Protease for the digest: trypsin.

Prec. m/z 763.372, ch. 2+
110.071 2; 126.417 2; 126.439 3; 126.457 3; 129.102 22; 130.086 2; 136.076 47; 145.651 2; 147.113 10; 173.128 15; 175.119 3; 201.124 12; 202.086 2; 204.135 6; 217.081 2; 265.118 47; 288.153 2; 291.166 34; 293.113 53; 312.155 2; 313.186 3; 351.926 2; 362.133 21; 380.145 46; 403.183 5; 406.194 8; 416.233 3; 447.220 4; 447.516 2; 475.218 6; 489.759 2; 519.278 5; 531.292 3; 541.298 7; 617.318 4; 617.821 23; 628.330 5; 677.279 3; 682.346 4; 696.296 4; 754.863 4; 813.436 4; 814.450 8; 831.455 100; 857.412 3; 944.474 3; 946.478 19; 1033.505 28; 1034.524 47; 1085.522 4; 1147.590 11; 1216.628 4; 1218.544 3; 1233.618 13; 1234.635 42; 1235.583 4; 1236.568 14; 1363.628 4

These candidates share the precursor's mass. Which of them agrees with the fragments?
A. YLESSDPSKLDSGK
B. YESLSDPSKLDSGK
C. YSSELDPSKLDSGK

YESLSDPSKLDSGK (B). Ion matches (b and y): 10 for A, 14 for B and 9 for C.

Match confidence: 99%
What each peak is:
| m/z | ion |
|---|---|
| 129.102 | y1-H2O |
| 130.086 | y1-NH3 |
| 136.076 | imm. Y |
| 147.113 | y1 |
| 173.128 | internal SL-CO |
| 201.124 | internal SL |
| 204.135 | y2 |
| 217.081 | internal ES |
| 265.118 | a2 |
| 288.153 | internal SLS |
| 291.166 | y3 |
| 293.113 | b2 |
| 313.186 | internal PSK |
| 362.133 | b3-H2O |
| 380.145 | b3 |
| 403.183 | internal SLSD |
| 406.194 | y4 |
| 416.233 | y8++ |
| 475.218 | b4-H2O |
| 519.278 | y5 |
| 541.298 | internal PSKLD |
| 617.318 | y12++ |
| 628.330 | internal PSKLDS |
| 677.279 | b6-H2O |
| 754.863 | precursor-NH3++ |
| 813.436 | y8-H2O |
| 831.455 | y8 |
| 946.478 | y9 |
| 1033.505 | y10 |
| 1218.544 | b11-NH3 |
| 1233.618 | y12 |
| 1235.583 | b11 |